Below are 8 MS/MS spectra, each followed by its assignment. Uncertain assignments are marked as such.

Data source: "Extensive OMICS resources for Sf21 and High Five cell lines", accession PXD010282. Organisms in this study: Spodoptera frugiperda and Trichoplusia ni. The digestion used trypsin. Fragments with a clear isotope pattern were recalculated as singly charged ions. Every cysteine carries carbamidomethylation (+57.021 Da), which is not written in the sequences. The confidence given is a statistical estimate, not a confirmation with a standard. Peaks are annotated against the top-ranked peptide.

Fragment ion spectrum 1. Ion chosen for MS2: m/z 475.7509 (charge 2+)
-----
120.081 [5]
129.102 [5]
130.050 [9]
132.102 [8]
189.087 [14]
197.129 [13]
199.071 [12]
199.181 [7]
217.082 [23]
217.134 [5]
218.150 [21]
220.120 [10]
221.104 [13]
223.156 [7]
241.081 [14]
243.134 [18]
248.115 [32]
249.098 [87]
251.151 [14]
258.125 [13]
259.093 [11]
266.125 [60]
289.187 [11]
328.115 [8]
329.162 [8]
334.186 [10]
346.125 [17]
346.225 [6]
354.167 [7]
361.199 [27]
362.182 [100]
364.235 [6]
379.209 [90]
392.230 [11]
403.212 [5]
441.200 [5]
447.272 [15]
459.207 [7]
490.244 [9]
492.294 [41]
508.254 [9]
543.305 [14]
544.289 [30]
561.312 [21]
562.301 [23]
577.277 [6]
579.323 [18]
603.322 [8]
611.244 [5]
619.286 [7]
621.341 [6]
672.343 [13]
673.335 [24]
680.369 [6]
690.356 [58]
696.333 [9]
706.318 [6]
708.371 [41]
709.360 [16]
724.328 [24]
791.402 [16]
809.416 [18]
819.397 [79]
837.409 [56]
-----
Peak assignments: no assignments
Potential peptides: no reliable match
Precursor neutral mass: 949.487 Da

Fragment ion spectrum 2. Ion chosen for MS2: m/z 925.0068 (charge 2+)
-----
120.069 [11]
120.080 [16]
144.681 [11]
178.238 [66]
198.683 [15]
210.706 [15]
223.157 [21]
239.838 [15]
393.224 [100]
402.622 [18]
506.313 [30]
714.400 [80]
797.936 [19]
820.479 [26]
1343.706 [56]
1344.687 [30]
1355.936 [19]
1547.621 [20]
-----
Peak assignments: no assignments
Potential peptides: unassigned
Precursor neutral mass: 1847.999 Da

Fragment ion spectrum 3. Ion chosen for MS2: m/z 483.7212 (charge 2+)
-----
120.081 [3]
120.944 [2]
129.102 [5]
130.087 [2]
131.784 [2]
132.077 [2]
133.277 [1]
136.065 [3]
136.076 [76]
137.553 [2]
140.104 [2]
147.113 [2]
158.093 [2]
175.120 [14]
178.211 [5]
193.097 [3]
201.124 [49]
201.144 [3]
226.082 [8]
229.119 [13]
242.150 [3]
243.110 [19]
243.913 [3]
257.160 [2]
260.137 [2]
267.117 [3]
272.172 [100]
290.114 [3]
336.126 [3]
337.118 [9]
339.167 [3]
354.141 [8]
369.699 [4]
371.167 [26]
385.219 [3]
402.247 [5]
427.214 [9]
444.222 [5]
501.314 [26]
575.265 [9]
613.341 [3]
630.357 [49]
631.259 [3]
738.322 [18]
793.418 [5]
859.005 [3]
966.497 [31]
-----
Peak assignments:
* 136.076 = imm. Y
* 158.093 = y1-NH3
* 175.120 = y1
* 201.124 = a2
* 229.119 = b2
* 272.172 = y2
* 444.222 = y4
* 575.265 = y5
* 738.322 = y6
Potential peptides:
- DLYMGDPR: 0.75
- another sequence or form: 0.25
Precursor neutral mass: 965.428 Da

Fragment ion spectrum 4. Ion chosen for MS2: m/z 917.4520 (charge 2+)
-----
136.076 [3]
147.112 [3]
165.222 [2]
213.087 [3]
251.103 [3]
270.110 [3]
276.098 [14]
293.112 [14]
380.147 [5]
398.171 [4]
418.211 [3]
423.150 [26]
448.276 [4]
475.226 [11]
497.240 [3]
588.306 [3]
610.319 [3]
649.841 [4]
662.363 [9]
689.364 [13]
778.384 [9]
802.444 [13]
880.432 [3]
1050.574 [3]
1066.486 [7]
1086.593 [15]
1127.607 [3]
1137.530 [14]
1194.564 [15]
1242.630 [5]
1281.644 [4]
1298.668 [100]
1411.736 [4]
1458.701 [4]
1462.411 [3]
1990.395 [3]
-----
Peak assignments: no assignments
Potential peptides: unassigned
Precursor neutral mass: 1832.889 Da

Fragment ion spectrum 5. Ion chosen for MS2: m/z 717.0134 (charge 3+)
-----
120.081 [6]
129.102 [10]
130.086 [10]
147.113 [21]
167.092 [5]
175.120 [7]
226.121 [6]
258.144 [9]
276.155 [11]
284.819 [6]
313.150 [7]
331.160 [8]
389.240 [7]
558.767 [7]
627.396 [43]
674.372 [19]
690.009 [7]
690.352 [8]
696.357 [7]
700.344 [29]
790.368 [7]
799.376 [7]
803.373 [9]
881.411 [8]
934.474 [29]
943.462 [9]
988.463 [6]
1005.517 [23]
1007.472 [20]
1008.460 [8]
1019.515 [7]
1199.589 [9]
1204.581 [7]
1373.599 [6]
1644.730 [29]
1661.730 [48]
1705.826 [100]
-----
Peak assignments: no assignments
Potential peptides: unknown
Precursor neutral mass: 2148.018 Da

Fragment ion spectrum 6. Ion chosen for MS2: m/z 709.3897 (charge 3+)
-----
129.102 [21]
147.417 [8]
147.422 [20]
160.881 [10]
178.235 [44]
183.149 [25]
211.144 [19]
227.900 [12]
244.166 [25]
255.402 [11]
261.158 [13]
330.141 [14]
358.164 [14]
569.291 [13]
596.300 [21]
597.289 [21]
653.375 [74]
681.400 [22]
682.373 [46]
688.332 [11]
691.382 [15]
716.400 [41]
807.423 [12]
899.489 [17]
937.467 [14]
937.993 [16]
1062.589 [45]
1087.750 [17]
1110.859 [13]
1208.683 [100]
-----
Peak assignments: no assignments
Potential peptides: not identified
Precursor neutral mass: 2125.147 Da

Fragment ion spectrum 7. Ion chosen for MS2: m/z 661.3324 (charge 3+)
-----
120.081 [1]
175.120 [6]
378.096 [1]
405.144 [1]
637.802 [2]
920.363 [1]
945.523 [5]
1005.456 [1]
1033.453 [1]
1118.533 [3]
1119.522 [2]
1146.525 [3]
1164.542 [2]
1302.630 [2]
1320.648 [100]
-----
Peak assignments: no assignments
Potential peptides: none found
Precursor neutral mass: 1980.975 Da

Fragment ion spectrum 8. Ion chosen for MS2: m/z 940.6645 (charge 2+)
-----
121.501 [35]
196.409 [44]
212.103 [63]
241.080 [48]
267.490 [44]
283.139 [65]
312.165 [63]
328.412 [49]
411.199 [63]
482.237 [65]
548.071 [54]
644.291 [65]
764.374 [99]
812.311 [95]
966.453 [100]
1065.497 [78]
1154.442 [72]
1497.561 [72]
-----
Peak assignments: no assignments
Potential peptides: no peptide assigned
Precursor neutral mass: 1879.314 Da